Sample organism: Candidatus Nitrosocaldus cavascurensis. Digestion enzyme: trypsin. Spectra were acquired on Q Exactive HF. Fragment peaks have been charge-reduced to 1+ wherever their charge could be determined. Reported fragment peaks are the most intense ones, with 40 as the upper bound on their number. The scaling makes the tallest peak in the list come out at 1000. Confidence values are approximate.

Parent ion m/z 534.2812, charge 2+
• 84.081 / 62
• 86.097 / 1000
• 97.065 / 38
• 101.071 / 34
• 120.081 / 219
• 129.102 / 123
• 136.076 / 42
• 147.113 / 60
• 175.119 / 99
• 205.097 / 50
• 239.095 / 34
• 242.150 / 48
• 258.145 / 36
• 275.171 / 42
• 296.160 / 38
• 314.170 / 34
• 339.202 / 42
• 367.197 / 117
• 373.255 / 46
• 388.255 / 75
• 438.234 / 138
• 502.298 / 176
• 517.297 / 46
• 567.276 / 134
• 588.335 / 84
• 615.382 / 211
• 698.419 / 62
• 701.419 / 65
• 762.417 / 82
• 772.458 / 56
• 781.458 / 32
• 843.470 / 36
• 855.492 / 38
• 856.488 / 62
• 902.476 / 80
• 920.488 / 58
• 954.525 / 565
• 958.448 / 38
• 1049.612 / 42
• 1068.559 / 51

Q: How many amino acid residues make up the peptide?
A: Residues: 9.

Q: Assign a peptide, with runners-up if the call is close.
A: FGTM(+15.99)IEVVR
Est. probability: 99%

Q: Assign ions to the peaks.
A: imm. L/I (86.097); imm. F (120.081); y1+ (175.119); b2+ (205.097); y3+ (373.255); y4+ (502.298); y5+ (615.382); y6-CH4SO+ (698.419); y6+ (762.417); y8-CH4SO+ (856.488); y8-H2O+ (902.476); y8+ (920.488)